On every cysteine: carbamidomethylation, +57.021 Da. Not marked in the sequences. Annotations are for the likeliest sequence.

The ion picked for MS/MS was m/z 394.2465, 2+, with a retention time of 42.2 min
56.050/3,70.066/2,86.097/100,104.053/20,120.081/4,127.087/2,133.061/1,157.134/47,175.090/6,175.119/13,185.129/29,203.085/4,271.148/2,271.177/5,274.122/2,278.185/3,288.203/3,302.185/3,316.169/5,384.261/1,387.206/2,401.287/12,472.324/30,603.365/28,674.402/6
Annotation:
86.097 → immonium L/I
157.134 → a2
472.324 → y4
185.129 → b2
603.365 → y5
104.053 → immonium M
175.119 → y1
401.287 → y3
674.402 → y6
175.090 → internal AM-CO
271.177 → y2-NH3
316.169 → b3
203.085 → internal AM
288.203 → y2
302.185 → y5²⁺
274.122 → internal AMA
387.206 → b4
384.261 → y3-NH3
Leading candidate: LAMALLR
Match confidence: 99%
PTMs: none | Theoretical neutral mass: 786.4786 Da | Explained intensity: 95% | Cleavages seen: 6 of 6 | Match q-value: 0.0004 | Source protein: Ribonuclease J (rnj, P54123) | Organism: Synechocystis sp. | Order not shown by the fragments: none

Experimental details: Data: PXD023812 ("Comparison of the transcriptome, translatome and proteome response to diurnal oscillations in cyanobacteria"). The sample derives from Synechocystis sp. PCC 6803 substr. GT-I. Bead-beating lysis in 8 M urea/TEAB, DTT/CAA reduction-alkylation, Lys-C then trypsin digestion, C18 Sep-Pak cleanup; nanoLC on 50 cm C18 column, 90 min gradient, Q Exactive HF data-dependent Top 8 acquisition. Sample details: strain: PCC 6803 substrain GT-I; material: cells; medium: BG-11; setting: turbidostat photobioreactor, artificial day-night light regime, 7% CO2. The enzyme used for digestion was trypsin. These are HCD spectra acquired on Q Exactive HF.